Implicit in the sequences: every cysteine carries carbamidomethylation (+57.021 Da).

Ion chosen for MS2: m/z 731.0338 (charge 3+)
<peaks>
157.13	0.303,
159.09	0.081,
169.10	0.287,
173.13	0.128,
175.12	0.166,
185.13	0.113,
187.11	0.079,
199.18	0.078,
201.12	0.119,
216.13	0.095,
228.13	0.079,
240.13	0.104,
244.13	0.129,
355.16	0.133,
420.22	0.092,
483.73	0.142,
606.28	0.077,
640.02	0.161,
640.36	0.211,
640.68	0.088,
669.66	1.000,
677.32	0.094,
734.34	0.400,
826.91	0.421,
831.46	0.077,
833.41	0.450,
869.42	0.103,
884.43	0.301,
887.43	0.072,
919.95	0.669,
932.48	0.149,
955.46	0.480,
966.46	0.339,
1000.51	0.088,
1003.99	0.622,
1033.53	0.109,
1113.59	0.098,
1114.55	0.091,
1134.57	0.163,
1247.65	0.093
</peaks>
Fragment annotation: 175.12 (y1); 826.91 (y14²⁺); 884.43 (y15²⁺); 919.95 (y16²⁺); 955.46 (y17²⁺); 1003.99 (y18²⁺); 669.66 (y18³⁺); 185.13 (b2); 157.13 (a2); 240.13 (int PAA); 355.16 (int PAAD); 159.09 (immonium W)
Proposed sequence: AIPAADGSQRPIGWYFTQGR (90%)
PTMs: none
Molecular formula: C99H147N29O28
Precursor mass error: -8.0 ppm
Explained intensity: 52%
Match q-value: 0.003
Measured neutral mass: 2190.080 Da
Order not fixed by the main ion series: A1-I2, G7-G19

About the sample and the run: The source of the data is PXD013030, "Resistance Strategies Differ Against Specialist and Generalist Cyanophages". Recorded for this sample: organism: Synechococcus; treatment: cyanophage infection. Digestion of the proteins employed trypsin. Setup: Q Exactive, HCD.